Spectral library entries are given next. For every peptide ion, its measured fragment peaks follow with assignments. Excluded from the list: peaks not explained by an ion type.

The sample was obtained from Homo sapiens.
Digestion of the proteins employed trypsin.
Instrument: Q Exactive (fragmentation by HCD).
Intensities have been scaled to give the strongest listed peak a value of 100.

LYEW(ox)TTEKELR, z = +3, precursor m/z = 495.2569
(136.077 m/z, 100) [imm. Y]
(175.121 m/z, 65) [y1]
(249.162 m/z, 37) [a2]
(288.205 m/z, 35) [y2]
(539.784 m/z, 16) [y8++]
(545.346 m/z, 21) [y4]
(595.301 m/z, 24) [y9-H2O++]
(674.388 m/z, 14) [y5]
(775.438 m/z, 24) [y6]
(876.481 m/z, 46) [y7]
P(correct): 0.90